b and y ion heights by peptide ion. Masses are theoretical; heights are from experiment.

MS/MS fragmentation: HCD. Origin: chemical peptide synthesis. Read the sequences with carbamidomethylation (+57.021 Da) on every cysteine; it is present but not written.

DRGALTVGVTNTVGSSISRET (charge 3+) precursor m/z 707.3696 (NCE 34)
[
120.066 (int. 41.6) [y1]
385.711 (int. 9.1) [b8++]
435.246 (int. 9.1) [b9++]
468.243 (int. 8.0) [y9++]
485.769 (int. 14.7) [b10++]
492.241 (int. 18.8) [y4]
513.278 (int. 11.5) [b5]
593.315 (int. 19.7) [b12++]
605.325 (int. 17.5) [y5]
614.326 (int. 20.7) [b6]
692.357 (int. 26.5) [y6]
713.394 (int. 31.5) [b7]
770.416 (int. 45.9) [b8]
779.389 (int. 14.1) [y7]
836.411 (int. 100.0) [y8]
869.484 (int. 37.6) [b9]
935.479 (int. 20.3) [y9]
936.500 (int. 17.5) [b19++]
970.532 (int. 15.6) [b10]
]

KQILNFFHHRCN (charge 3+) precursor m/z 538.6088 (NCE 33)
[
133.061 (int. 33.2) [y1]
257.161 (int. 12.4) [b2]
293.091 (int. 9.4) [y2]
293.629 (int. 12.6) [y4++]
362.159 (int. 38.6) [y5++]
370.245 (int. 8.9) [b3]
435.693 (int. 11.0) [y6++]
446.258 (int. 4.0) [b7++]
449.193 (int. 36.1) [y3]
483.329 (int. 4.1) [b4]
509.227 (int. 22.1) [y7++]
514.787 (int. 2.6) [b8++]
566.249 (int. 37.2) [y8++]
586.251 (int. 100.0) [y4]
597.372 (int. 6.2) [b5]
622.791 (int. 64.8) [y9++]
661.367 (int. 2.1) [b10++]
679.333 (int. 77.7) [y10++]
723.310 (int. 62.7) [y5]
743.362 (int. 60.6) [y11++]
744.440 (int. 10.0) [b6]
870.379 (int. 20.4) [y6]
891.509 (int. 6.0) [b7]
1017.447 (int. 11.7) [y7]
1028.568 (int. 2.0) [b8]
1131.490 (int. 13.6) [y8]
1244.574 (int. 7.1) [y9]
]

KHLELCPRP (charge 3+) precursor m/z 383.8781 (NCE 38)
[
116.071 (int. 100.0) [y1]
266.161 (int. 12.4) [b2]
272.172 (int. 45.1) [y2]
369.224 (int. 87.7) [y3]
379.245 (int. 12.1) [b3]
508.288 (int. 11.7) [b4]
529.255 (int. 23.2) [y4]
]

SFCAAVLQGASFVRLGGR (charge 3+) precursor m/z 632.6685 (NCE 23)
[
235.108 (int. 15.6) [b2]
395.138 (int. 14.2) [b3]
402.746 (int. 2.3) [y7++]
446.262 (int. 3.3) [y8++]
466.175 (int. 6.6) [b4]
481.780 (int. 2.0) [y9++]
510.291 (int. 19.2) [y10++]
537.213 (int. 8.8) [b5]
574.320 (int. 22.7) [y11++]
630.862 (int. 68.7) [y12++]
636.281 (int. 6.8) [b6]
680.396 (int. 54.1) [y13++]
715.915 (int. 58.4) [y14++]
749.365 (int. 3.1) [b7]
751.434 (int. 77.2) [y15++]
831.449 (int. 100.0) [y16++]
877.424 (int. 2.8) [b8]
]

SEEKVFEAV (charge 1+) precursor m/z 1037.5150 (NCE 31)
[
118.086 (int. 1.5) [y1]
217.082 (int. 26.2) [b2]
346.124 (int. 31.3) [b3]
474.219 (int. 29.9) [b4]
573.288 (int. 100.0) [b5]
720.356 (int. 33.3) [b6]
849.399 (int. 16.1) [b7]
920.436 (int. 15.9) [b8]
]

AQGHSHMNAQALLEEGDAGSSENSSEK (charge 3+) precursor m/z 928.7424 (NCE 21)
[
147.113 (int. 6.3) [y1]
200.103 (int. 3.5) [b2]
276.155 (int. 3.3) [y2]
363.187 (int. 11.1) [y3]
450.219 (int. 6.0) [y4]
467.701 (int. 4.4) [b9++]
531.730 (int. 20.6) [b10++]
564.262 (int. 9.2) [y5]
567.249 (int. 89.6) [b11++]
618.274 (int. 2.9) [b6]
623.791 (int. 100.0) [b12++]
648.763 (int. 3.7) [y13++]
680.333 (int. 83.2) [b13++]
693.305 (int. 12.6) [y6]
713.284 (int. 8.2) [y14++]
744.854 (int. 77.3) [b14++]
769.826 (int. 9.0) [y15++]
780.337 (int. 23.0) [y7]
809.376 (int. 86.7) [b15++]
826.368 (int. 7.2) [y16++]
837.886 (int. 32.6) [b16++]
863.358 (int. 4.4) [b8]
867.369 (int. 25.0) [y8]
895.400 (int. 48.0) [b17++]
924.391 (int. 93.8) [y9]
930.918 (int. 75.7) [b18++]
934.395 (int. 8.9) [b9]
959.429 (int. 26.6) [b19++]
995.428 (int. 36.3) [y10]
1002.945 (int. 17.7) [b20++]
1046.461 (int. 5.2) [b21++]
1062.453 (int. 9.9) [b10]
1110.455 (int. 27.5) [y11]
1110.982 (int. 7.2) [b22++]
1133.490 (int. 14.4) [b11]
1167.476 (int. 66.7) [y12]
1168.004 (int. 4.8) [b23++]
1211.520 (int. 5.1) [b24++]
1246.575 (int. 16.0) [b12]
1264.551 (int. 2.9) [y24++]
1296.519 (int. 40.1) [y13]
1319.557 (int. 6.4) [b26++]
1359.659 (int. 7.9) [b13]
1425.561 (int. 36.8) [y14]
1488.701 (int. 2.7) [b14]
1538.645 (int. 15.7) [y15]
1651.729 (int. 7.0) [y16]
]

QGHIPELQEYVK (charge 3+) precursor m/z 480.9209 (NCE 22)
[
147.113 (int. 16.7) [y1]
218.619 (int. 1.3) [b4++]
246.181 (int. 6.4) [y2]
267.145 (int. 4.6) [b5++]
323.146 (int. 33.6) [b3]
331.666 (int. 28.2) [b6++]
333.676 (int. 17.3) [y5++]
388.208 (int. 29.1) [b7++]
390.219 (int. 26.4) [y6++]
409.245 (int. 17.5) [y3]
436.230 (int. 29.0) [b4]
452.238 (int. 17.9) [b8++]
503.266 (int. 79.2) [y8++]
516.759 (int. 11.7) [b9++]
538.287 (int. 65.1) [y4]
559.808 (int. 3.9) [y9++]
598.291 (int. 7.7) [b10++]
628.338 (int. 1.6) [y10++]
647.825 (int. 4.9) [b11++]
656.848 (int. 11.1) [y11++]
662.326 (int. 42.1) [b6]
666.346 (int. 100.0) [y5]
775.410 (int. 12.5) [b7]
779.430 (int. 35.7) [y6]
903.468 (int. 1.5) [b8]
908.472 (int. 9.1) [y7]
1005.525 (int. 25.8) [y8]
]

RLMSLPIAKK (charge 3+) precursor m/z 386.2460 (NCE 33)
[
147.113 (int. 18.0) [y1]
201.120 (int. 1.2) [b3++]
270.192 (int. 12.4) [b2]
275.208 (int. 18.6) [y2]
278.694 (int. 23.5) [y5++]
346.245 (int. 33.2) [y3]
401.233 (int. 18.9) [b3]
444.273 (int. 2.4) [y8++]
459.329 (int. 23.3) [y4]
488.265 (int. 100.0) [b4]
556.382 (int. 40.2) [y5]
601.349 (int. 30.7) [b5]
]

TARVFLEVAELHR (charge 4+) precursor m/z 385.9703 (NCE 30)
[
156.593 (int. 2.7) [y2++]
173.092 (int. 9.7) [b2]
175.119 (int. 41.1) [y1]
213.135 (int. 6.7) [y3++]
277.656 (int. 2.3) [y4++]
312.178 (int. 33.0) [y2]
313.174 (int. 33.9) [y5++]
329.193 (int. 20.1) [b3]
362.709 (int. 9.6) [y6++]
409.232 (int. 2.4) [b7++]
425.262 (int. 43.0) [y3]
428.262 (int. 21.5) [b4]
554.305 (int. 42.6) [y4]
575.330 (int. 53.8) [b5]
625.342 (int. 100.0) [y5]
688.414 (int. 14.3) [b6]
724.410 (int. 18.8) [y6]
817.457 (int. 12.8) [b7]
853.453 (int. 9.5) [y7]
]

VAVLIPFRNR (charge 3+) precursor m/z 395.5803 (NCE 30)
[
171.113 (int. 35.2) [b2]
175.119 (int. 8.4) [y1]
270.181 (int. 1.4) [b3]
289.162 (int. 1.5) [y2]
345.196 (int. 44.3) [y5++]
401.738 (int. 26.5) [y6++]
458.280 (int. 47.2) [y7++]
507.814 (int. 87.8) [y8++]
543.333 (int. 100.0) [y9++]
689.384 (int. 37.3) [y5]
802.468 (int. 3.5) [y6]
915.552 (int. 1.4) [y7]
]

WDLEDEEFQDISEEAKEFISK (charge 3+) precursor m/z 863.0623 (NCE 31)
[
147.113 (int. 16.9) [y1]
234.145 (int. 50.7) [y2]
302.114 (int. 100.0) [b2]
347.229 (int. 15.0) [y3]
415.198 (int. 16.7) [b3]
494.297 (int. 18.2) [y4]
584.298 (int. 19.8) [y10++]
623.340 (int. 19.4) [y5]
640.840 (int. 18.2) [y11++]
659.267 (int. 6.3) [b5]
698.354 (int. 11.8) [y12++]
751.435 (int. 9.1) [y6]
762.383 (int. 18.6) [y13++]
822.472 (int. 15.7) [y7]
835.917 (int. 51.8) [y14++]
900.439 (int. 51.5) [y15++]
951.515 (int. 21.4) [y8]
964.960 (int. 32.4) [y16++]
1022.473 (int. 80.5) [y17++]
1080.557 (int. 22.6) [y9]
1086.995 (int. 53.1) [y18++]
1143.537 (int. 43.6) [y19++]
1167.589 (int. 75.2) [y10]
1201.050 (int. 35.9) [y20++]
1280.673 (int. 24.9) [y11]
1395.700 (int. 27.8) [y12]
1523.759 (int. 12.3) [y13]
]

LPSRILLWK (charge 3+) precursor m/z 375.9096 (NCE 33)
[
147.113 (int. 46.8) [y1]
211.144 (int. 2.9) [b2]
227.642 (int. 2.3) [b4++]
280.184 (int. 1.8) [y4++]
284.184 (int. 14.0) [b5++]
333.192 (int. 37.0) [y2]
340.726 (int. 5.4) [b6++]
414.776 (int. 1.3) [y6++]
446.276 (int. 7.5) [y3]
454.277 (int. 13.1) [b4]
458.292 (int. 27.5) [y7++]
506.819 (int. 39.8) [y8++]
559.360 (int. 2.4) [y4]
567.361 (int. 54.5) [b5]
672.444 (int. 1.7) [y5]
680.445 (int. 100.0) [b6]
793.529 (int. 0.7) [b7]
828.545 (int. 1.0) [y6]
915.577 (int. 5.0) [y7]
]